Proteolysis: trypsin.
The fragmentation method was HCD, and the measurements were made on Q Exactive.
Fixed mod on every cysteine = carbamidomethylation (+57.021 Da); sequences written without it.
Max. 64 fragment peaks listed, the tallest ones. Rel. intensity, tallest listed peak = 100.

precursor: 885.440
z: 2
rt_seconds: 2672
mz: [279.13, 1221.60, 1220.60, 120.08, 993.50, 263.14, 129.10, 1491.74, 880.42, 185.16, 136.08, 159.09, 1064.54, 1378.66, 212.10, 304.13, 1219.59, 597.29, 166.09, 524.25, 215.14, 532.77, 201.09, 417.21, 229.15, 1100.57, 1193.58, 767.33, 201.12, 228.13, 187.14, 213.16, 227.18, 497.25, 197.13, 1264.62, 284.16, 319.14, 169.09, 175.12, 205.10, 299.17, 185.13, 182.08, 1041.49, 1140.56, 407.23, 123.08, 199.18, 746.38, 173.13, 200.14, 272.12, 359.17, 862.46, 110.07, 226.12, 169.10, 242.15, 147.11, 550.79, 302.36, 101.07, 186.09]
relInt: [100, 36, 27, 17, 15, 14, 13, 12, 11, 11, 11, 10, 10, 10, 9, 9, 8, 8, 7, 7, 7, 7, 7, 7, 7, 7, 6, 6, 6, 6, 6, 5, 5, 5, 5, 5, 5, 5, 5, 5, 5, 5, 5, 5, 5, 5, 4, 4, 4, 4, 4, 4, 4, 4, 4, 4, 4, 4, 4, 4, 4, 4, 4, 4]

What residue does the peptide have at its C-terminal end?
The residue is tyrosine (Y).

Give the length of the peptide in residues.
Number of residues: 16.

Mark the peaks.
110.07,H immonium
136.08,Y immonium
182.08,y1+
185.13,internal LA
185.16,internal VL-CO
186.09,internal AN
199.18,internal LL-CO
200.14,internal NI-CO
201.09,internal AE
213.16,internal VL
227.18,internal LL
228.13,internal NI
272.12,internal AEA
279.13,y2+
299.17,internal ANI
497.25,b9++
532.77,b10++
597.29,b11++
746.38,b14++
767.33,b7+
880.42,b8+
993.50,b9+
1064.54,b10+
1193.58,b11+
1264.62,b12+
1378.66,b13+
1491.74,b14+

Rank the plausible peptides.
MPGHMNVLLAEANIPY
Confidence in the match: confident, 99%